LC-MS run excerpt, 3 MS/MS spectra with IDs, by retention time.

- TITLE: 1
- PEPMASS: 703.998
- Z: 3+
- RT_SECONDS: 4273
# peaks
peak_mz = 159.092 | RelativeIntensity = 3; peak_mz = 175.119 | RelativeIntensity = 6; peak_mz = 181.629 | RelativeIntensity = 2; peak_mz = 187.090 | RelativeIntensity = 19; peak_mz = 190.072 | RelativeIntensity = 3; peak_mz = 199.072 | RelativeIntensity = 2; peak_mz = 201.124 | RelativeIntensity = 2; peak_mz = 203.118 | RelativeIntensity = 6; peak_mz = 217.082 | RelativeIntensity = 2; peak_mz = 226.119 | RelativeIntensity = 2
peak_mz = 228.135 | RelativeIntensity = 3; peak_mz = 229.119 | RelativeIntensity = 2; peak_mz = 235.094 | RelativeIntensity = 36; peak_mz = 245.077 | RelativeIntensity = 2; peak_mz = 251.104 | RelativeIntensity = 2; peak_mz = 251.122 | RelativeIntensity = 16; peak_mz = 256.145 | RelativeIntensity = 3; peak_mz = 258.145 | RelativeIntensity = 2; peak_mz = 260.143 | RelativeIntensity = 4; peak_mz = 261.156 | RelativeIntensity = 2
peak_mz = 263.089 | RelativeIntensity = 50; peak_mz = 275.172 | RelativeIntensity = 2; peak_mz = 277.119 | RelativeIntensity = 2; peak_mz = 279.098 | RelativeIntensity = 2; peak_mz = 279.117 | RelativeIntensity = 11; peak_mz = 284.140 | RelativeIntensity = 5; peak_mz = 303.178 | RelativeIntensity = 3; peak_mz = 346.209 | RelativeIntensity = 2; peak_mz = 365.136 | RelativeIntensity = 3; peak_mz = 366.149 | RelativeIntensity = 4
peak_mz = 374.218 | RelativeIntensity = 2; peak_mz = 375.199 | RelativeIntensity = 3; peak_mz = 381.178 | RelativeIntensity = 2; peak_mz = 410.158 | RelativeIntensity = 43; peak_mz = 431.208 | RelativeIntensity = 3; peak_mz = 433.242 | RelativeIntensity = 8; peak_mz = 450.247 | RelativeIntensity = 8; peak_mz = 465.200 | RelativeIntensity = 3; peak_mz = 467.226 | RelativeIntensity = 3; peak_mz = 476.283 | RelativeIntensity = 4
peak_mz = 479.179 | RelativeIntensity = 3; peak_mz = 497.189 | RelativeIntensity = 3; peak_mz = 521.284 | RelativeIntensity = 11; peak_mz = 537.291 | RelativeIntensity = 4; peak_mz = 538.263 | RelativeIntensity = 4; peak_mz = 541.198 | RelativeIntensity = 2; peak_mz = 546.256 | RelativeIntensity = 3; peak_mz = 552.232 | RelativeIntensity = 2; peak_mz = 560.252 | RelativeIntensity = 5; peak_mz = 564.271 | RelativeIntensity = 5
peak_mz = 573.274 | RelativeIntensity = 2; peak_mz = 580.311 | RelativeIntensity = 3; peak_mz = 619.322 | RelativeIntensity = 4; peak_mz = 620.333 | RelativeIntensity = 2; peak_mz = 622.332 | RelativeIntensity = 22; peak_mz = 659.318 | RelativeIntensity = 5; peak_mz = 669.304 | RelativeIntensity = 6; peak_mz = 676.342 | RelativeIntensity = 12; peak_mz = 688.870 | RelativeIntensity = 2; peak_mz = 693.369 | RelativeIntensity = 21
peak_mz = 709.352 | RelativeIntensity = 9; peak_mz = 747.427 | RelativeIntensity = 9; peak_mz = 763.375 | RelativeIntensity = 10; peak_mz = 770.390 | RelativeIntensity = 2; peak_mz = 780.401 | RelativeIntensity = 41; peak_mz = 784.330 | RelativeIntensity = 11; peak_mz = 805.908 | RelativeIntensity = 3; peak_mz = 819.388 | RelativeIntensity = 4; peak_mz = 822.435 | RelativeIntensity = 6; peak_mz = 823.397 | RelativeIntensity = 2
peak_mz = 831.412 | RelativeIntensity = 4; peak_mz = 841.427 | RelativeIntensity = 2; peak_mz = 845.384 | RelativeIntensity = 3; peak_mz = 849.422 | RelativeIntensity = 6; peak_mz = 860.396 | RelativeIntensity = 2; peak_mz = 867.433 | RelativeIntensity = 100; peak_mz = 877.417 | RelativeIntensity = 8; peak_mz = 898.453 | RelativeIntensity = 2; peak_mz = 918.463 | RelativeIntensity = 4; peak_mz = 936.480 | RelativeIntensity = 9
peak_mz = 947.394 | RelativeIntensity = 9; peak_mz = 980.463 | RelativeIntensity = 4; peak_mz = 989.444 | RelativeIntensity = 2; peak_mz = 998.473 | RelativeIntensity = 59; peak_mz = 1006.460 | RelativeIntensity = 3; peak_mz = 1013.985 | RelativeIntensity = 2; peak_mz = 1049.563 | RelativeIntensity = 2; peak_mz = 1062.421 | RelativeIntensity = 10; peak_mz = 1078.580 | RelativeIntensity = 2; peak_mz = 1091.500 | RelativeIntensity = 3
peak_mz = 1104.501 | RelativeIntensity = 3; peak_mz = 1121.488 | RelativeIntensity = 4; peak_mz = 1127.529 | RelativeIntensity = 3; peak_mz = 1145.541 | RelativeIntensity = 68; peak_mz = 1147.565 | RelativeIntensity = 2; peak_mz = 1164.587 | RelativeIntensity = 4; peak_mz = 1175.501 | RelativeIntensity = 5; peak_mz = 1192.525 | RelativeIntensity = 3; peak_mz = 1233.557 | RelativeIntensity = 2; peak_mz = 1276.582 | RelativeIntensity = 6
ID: MKPWFEVADENSGWSAQK (confidence 90%)
Monoisotopic mass: 2108.9626 Da
Share of listed intensity explained: 10%
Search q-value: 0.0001
Neutral mass: 2108.972 Da
Identified fragments:
159.09: imm W
258.15: y2-NH3
260.14: b2
275.17: y2
346.21: y3
433.24: y4
619.32: y5
659.32: y6-NH3
676.34: y6
763.38: y7
819.39: b6
860.40: y8-NH3
877.42: y8
918.46: b7
1006.46: y9
1121.49: y10
1175.50: y11-NH3
1192.53: y11
1233.56: b10
Another precursor seems to contribute: MMFMSSATAFQR (2+), giving y1 175.12, b2 263.09, y2 303.18, b3 410.16, y3 450.25, y4 521.28, b4 541.20, y5 622.33, y6 693.37, y7 780.40, y8 867.43, y9 998.47, y10 1145.54, y11 1276.58

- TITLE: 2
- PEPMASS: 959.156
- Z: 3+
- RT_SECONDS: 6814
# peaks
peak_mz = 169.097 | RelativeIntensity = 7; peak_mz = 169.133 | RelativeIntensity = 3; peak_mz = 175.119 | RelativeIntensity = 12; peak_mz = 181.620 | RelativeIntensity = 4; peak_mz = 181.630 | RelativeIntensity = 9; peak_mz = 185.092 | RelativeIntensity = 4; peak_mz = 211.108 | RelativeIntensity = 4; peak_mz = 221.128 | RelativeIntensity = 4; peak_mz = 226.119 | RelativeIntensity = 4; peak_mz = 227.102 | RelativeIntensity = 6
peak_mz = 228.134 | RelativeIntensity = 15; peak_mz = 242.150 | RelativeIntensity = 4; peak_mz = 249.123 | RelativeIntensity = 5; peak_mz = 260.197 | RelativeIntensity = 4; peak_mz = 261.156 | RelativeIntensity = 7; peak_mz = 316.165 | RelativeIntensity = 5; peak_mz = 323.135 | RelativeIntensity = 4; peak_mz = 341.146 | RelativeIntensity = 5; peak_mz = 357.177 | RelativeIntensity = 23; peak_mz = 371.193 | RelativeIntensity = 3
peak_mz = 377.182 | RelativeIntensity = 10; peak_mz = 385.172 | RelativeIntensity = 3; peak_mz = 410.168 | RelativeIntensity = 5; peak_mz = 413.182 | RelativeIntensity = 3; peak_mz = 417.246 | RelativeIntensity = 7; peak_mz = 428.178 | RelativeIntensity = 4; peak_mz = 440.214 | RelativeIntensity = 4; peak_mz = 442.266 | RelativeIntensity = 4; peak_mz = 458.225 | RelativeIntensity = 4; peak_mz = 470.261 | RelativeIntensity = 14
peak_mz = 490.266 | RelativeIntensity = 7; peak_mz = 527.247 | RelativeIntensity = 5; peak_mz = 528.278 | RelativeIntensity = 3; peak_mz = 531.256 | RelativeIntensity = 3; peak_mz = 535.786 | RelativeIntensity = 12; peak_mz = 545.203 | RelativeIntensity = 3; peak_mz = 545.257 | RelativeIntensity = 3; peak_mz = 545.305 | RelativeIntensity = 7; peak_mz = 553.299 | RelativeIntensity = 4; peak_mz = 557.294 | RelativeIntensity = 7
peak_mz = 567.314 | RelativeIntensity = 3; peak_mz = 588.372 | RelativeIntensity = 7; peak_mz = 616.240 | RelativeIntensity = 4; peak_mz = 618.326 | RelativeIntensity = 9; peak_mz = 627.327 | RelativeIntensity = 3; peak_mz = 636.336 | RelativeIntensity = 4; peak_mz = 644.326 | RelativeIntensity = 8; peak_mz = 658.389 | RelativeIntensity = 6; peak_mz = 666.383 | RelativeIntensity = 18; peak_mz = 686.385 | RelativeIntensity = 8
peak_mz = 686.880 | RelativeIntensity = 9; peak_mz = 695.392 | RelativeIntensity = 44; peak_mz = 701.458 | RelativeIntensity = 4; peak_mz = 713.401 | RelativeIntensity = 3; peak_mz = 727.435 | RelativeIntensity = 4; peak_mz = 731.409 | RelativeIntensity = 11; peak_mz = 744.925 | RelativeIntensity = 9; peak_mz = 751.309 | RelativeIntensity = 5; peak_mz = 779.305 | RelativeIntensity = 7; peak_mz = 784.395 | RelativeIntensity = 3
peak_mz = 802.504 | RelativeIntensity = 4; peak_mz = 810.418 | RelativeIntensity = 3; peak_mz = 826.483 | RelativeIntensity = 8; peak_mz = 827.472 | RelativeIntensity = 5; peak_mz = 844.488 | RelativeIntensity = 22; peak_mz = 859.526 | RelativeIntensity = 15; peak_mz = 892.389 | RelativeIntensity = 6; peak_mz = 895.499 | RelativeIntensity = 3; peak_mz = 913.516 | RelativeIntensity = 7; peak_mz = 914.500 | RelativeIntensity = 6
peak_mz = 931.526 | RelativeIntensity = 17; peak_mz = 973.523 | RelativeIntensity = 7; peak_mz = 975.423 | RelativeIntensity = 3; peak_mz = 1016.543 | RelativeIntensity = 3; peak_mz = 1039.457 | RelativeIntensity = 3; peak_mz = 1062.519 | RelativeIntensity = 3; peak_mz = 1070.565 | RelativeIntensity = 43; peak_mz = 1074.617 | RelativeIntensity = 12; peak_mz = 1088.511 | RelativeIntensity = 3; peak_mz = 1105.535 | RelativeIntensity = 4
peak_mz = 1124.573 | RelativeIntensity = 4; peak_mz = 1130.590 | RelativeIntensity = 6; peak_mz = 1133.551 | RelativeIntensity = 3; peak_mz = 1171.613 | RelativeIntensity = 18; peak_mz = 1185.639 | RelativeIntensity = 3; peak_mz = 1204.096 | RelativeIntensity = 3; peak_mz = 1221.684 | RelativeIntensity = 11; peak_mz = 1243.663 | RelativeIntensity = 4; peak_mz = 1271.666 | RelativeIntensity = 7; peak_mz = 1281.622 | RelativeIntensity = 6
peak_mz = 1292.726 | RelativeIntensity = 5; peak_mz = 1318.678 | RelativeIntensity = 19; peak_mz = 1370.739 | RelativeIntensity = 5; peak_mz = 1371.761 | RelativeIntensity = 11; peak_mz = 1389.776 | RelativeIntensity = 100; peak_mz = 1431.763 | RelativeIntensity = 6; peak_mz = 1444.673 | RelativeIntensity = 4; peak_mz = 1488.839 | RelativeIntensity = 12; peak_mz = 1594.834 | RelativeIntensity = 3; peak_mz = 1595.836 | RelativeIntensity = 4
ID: VQELPVPSEAC(cam)AYLFTPEWLQGVNK (confidence 99%)
Monoisotopic mass: 2874.4262 Da
Share of listed intensity explained: 30%
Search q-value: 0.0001
Neutral mass: 2874.446 Da
Identified fragments:
211.11: b2-NH3
228.13: b2
261.16: y2
357.18: b3
371.19: internal QEL
385.17: internal PSEA
413.18: internal PEW
417.25: y4
442.27: a4
470.26: b4
528.28: y5-NH3
535.79: y9++
545.20: internal PSEAC(cam)
545.31: y5
567.31: b5
616.24: internal PSEAC(cam)A
658.39: y6
666.38: b6
1070.57: y9
1105.54: y19++
1171.61: y10
1281.62: b12
1318.68: y11
1431.76: y12
1444.67: b13
1594.83: y13
1595.84: y13 iso1
Another precursor seems to contribute: TFQLQLLSPSSSVVPAFNTGTITQVIK (3+), giving b2 249.12, y2 260.20, b3 377.18, b4 490.27, y5 588.37, b5 618.33, y6 701.46, b6 731.41, y7 802.50, b7 844.49, y8 859.53, b8 931.53, y10 1074.62, y11 1221.68, y12 1292.73, y13 1389.78, y14 1488.84

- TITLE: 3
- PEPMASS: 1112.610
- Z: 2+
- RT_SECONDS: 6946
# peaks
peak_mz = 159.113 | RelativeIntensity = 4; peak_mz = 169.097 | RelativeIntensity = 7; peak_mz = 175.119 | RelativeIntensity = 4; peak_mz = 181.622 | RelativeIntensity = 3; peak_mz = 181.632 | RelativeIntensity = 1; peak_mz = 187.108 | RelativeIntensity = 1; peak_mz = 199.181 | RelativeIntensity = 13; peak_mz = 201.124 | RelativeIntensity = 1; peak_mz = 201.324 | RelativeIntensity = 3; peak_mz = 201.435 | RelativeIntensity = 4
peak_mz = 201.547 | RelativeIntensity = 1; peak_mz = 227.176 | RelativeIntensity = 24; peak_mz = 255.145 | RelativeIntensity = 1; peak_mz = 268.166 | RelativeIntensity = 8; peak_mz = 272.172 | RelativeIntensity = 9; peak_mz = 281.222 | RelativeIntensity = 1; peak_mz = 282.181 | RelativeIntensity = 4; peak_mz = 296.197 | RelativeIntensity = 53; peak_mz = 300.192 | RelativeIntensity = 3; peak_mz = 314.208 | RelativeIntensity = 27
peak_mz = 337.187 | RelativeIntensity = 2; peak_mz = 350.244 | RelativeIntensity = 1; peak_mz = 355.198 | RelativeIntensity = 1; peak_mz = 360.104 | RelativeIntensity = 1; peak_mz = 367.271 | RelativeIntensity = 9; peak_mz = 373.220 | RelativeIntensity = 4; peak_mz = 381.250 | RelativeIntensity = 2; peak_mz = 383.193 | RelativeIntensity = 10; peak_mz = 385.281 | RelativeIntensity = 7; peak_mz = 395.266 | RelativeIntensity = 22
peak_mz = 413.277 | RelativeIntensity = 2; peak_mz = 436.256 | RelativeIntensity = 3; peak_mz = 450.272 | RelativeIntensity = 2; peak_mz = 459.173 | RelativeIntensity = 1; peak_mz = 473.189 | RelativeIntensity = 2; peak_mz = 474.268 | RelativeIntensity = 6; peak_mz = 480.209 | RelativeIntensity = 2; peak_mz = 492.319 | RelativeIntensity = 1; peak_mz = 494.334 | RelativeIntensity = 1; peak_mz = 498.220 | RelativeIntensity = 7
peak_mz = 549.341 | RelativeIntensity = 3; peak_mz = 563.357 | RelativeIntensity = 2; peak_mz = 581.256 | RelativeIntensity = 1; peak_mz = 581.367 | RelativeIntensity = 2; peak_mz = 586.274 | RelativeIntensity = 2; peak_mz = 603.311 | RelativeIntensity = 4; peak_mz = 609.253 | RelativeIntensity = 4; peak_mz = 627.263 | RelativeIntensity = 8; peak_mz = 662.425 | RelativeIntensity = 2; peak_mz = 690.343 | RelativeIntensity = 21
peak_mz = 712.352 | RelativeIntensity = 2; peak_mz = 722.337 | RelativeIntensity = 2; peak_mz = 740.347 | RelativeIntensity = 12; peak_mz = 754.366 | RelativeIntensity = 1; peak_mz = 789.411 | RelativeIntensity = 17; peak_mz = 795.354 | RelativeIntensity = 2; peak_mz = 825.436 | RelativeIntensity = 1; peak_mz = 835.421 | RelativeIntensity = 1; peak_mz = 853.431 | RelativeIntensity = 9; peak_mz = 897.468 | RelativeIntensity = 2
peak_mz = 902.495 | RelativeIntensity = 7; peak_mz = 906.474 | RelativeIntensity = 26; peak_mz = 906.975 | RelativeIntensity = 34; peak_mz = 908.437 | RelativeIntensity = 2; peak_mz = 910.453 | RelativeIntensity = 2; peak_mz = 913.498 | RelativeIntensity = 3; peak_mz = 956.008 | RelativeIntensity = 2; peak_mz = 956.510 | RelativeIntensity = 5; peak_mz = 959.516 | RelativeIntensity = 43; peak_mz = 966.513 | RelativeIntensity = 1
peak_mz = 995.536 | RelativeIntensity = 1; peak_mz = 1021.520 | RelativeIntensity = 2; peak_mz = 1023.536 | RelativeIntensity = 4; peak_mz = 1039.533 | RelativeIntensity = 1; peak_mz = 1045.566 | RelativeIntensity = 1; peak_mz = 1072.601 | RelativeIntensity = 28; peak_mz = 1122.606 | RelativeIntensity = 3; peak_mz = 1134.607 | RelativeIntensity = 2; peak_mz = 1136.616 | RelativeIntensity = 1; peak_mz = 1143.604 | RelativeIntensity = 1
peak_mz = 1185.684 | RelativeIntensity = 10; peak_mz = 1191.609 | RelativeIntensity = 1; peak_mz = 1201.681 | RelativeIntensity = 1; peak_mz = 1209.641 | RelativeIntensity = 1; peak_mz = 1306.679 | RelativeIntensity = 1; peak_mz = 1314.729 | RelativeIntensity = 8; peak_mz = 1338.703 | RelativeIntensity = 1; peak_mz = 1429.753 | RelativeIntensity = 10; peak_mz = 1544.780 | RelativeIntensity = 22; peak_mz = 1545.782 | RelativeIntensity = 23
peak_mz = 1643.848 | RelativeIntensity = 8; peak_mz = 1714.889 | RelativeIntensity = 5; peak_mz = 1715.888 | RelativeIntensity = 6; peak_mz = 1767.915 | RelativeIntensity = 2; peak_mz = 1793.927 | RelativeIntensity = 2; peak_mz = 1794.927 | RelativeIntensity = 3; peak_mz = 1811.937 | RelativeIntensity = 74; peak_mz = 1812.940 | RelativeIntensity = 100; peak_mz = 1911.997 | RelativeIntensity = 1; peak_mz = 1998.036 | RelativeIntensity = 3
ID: ILSVPAVDDEILGLVSETTPR (confidence 99%)
Monoisotopic mass: 2223.1998 Da
Share of listed intensity explained: 88%
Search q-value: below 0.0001
Neutral mass: 2223.205 Da
Identified fragments:
159.11: internal SV-CO
169.10: internal PA
175.12: y1
187.11: internal SV
199.18: a2
201.12: internal LS
227.18: b2
255.15: y2-NH3
268.17: internal VPA
272.17: y2
282.18: internal LSV-H2O
296.20: b3-H2O
300.19: internal LSV
314.21: b3
355.20: internal SVPA
360.10: internal DDE
373.22: y3
383.19: internal PAVD
385.28: a4
395.27: b4-H2O
413.28: b4
459.17: internal VDDE
473.19: internal DDEI
474.27: y4
492.32: b5-H2O
498.22: internal PAVDD
563.36: b6-H2O
581.37: b6
603.31: y5
627.26: internal PAVDDE
662.43: b7-H2O
690.34: y6
789.41: y7
897.47: y17-H2O++
902.50: y8
906.47: y17++
906.98: y17++ iso1
956.01: y18++
956.51: y18++ iso1
959.52: y9
1021.52: b10-H2O
1039.53: b10
1072.60: y10
1134.61: b11-H2O
1185.68: y11
1314.73: y12
1429.75: y13
1544.78: y14
1545.78: y14 iso1
1643.85: y15
1714.89: y16
1715.89: y16 iso1
1793.93: y17-H2O
1794.93: y17-NH3
1811.94: y17
1812.94: y17 iso1
1998.04: y19

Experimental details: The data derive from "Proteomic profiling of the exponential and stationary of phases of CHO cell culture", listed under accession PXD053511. The sample was prepared from Cricetulus griseus. enzyme=trypsin. Spectra from Orbitrap Eclipse, fragmentation method HCD.